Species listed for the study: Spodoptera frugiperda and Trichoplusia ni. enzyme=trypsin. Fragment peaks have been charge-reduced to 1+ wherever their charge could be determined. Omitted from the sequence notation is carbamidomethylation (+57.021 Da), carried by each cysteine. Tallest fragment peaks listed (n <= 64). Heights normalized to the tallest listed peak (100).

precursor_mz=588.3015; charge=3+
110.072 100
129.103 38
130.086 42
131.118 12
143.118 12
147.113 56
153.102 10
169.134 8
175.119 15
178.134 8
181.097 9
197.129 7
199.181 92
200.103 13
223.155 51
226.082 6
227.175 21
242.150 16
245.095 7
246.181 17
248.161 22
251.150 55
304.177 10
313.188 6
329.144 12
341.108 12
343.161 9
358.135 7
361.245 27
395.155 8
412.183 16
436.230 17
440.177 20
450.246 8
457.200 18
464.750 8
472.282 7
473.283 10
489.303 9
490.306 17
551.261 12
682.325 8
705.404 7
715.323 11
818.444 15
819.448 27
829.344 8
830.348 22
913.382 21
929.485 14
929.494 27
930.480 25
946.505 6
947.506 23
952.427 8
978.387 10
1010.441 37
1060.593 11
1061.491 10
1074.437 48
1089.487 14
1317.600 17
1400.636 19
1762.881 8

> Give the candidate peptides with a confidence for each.
HLAQLCDNHLDTVVK (almost certain, 99%)

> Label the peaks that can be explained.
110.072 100 H immonium
129.103 38 y1-H2O+
130.086 42 y1-NH3+
131.118 12 unknown
143.118 12 unknown
147.113 56 y1+
153.102 10 unknown
169.134 8 unknown
175.119 15 unknown
178.134 8 unknown
181.097 9 unknown
197.129 7 unknown
199.181 92 unknown
200.103 13 unknown
223.155 51 a2+
226.082 6 unknown
227.175 21 unknown
242.150 16 unknown
245.095 7 unknown
246.181 17 y2+
248.161 22 unknown
251.150 55 b2+
304.177 10 b3-H2O+
313.188 6 int(LAQ)
329.144 12 unknown
341.108 12 unknown
343.161 9 unknown
358.135 7 unknown
361.245 27 unknown
395.155 8 unknown
412.183 16 unknown
436.230 17 unknown
440.177 20 unknown
450.246 8 b4+
457.200 18 unknown
464.750 8 unknown
472.282 7 unknown
473.283 10 unknown
489.303 9 unknown
490.306 17 unknown
551.261 12 unknown
682.325 8 unknown
705.404 7 unknown
715.323 11 unknown
818.444 15 unknown
819.448 27 unknown
829.344 8 unknown
830.348 22 unknown
913.382 21 unknown
929.485 14 unknown
929.494 27 unknown
930.480 25 unknown
946.505 6 unknown
947.506 23 unknown
952.427 8 b8+
978.387 10 unknown
1010.441 37 unknown
1060.593 11 unknown
1061.491 10 a9+
1074.437 48 unknown
1089.487 14 b9+
1317.600 17 b11+
1400.636 19 b12-H2O+
1762.881 8 prec+